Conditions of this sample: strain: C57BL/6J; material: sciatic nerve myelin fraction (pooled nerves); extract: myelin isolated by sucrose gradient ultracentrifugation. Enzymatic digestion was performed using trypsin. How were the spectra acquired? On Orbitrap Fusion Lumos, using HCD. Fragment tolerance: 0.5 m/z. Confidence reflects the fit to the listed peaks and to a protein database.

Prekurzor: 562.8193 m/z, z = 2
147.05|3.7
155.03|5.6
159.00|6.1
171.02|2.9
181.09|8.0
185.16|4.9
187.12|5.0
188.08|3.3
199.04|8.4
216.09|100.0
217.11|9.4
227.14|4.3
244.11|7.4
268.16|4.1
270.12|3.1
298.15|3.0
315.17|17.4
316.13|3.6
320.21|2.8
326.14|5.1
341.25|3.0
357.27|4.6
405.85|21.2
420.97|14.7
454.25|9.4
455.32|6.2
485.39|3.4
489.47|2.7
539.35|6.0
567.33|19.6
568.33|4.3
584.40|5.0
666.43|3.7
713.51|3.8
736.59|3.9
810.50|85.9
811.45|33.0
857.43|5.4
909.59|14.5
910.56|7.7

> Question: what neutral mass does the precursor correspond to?
1123.624 Da = 2 × (m/z − 1.00728).

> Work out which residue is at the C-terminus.
K = lysine.

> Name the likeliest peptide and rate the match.
SQVPEVQLPK
Probability correct: 0.99
Could also be: -

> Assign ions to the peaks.
y1 +K at 147.05, y2 +P at 244.11, y3 +L at 357.27, y4 +Q at 485.39, y5 +V at 584.40, y6 +E at 713.51, y7 +P at 810.50, y7^2+ at 405.85, y8 +V at 909.59, b2 +SQ at 216.09, b3 +V at 315.17, y2-17 at 227.14, y5-17 at 567.33, b2-17 at 199.04, b3-17 at 298.15, y5-17 iso1 at 568.33, y7 iso1 at 811.45, y8 iso1 at 910.56

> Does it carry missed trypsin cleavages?
None were missed.

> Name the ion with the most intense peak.
The ion b2 accounts for m/z 216.09: the first 2 residues (SQ), charge 1+.

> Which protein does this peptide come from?
Periaxin (Prx, O55103), residues 713 to 722.